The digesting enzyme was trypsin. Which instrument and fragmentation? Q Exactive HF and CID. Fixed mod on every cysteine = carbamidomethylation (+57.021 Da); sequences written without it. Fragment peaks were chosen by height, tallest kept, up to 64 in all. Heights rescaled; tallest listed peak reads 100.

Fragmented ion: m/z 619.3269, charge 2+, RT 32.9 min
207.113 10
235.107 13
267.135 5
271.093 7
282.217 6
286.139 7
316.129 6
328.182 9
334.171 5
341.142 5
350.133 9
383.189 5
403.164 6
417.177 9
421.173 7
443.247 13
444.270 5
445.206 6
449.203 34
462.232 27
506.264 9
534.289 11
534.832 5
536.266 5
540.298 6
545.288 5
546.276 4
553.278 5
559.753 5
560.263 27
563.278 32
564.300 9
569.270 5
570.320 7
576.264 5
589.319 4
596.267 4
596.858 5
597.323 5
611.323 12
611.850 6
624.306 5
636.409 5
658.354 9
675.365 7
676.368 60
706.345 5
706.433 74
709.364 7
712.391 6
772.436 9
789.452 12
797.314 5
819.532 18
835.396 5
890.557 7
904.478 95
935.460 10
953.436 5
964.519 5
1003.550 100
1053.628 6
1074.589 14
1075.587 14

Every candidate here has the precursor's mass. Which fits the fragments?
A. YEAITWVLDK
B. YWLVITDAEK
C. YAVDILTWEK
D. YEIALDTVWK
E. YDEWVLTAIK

YAVDILTWEK, option C. The number of matched b and y ions is 1 for A, 2 for B, 11 for C, 1 for D and 1 for E.

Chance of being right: 0.99
What each peak is:
207.11 → a2
235.11 → b2
286.14 → int AVD
316.13 → int WE
334.17 → b3
417.18 → int TWE
443.25 → int DILT
445.21 → y3-17
449.20 → b4
462.23 → y3
563.28 → y4
658.35 → y5-18
675.37 → b6
676.37 → y5
772.44 → y6-17
789.45 → y6
904.48 → y7
1003.55 → y8
1074.59 → y9
1075.59 → y9 isotope